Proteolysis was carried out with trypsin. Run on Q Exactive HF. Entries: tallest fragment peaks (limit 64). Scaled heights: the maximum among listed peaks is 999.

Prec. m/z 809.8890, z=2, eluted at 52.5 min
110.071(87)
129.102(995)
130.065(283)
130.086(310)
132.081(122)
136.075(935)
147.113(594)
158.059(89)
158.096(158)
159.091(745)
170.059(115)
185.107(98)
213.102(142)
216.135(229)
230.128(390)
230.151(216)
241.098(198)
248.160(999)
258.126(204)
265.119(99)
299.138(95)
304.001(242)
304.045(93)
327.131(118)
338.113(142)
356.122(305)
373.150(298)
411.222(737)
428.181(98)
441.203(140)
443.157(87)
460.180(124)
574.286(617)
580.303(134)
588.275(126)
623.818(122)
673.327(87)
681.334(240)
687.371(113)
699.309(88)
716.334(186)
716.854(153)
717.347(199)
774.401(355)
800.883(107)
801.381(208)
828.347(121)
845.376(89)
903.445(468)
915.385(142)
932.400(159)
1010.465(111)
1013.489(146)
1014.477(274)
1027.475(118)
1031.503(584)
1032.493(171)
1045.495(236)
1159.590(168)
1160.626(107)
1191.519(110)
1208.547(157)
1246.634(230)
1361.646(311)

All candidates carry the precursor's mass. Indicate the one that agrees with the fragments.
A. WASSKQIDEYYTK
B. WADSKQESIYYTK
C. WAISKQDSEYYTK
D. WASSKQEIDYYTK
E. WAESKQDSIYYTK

Answer B: WADSKQESIYYTK. Matches among the b and y ions: 10 for A, 24 for B, 10 for C, 10 for D and 14 for E.

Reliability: firm
Fragment matches: y2 = 248.16 | y1-H2O = 129.10 | imm(Y) = 136.08 | imm(W) = 159.09 | y3 = 411.22 | y4 = 574.29 | y1 = 147.11 | y8 = 1031.50 | y7 = 903.45 | a2 = 230.13 | y6 = 774.40 | y11 = 1361.65 | y1-NH3 = 130.09 | b3 = 373.15 | y8-NH3 = 1014.48 | y11^2+ = 681.33 | b9 = 1045.50 | y10 = 1246.63 | internal SK = 216.14 | y2-H2O = 230.15 | precursor-NH3^2+ = 801.38 | b2 = 258.13 | b6 = 716.33 | y9 = 1159.59 | b8 = 932.40 | b10 = 1208.55 | y12^2+ = 716.85 | y8-H2O = 1013.49 | b8-NH3 = 915.39 | y9^2+ = 580.30 | b5 = 588.28 | b4 = 460.18 | y10^2+ = 623.82 | b7-NH3 = 828.35 | internal YY = 327.13 | b9-H2O = 1027.48 | y5 = 687.37 | b10-NH3 = 1191.52 | precursor-H2O^2+ = 800.88 | internal YT = 265.12 | internal YYT = 428.18 | internal YY-CO = 299.14 | b7 = 845.38 | b6-NH3 = 699.31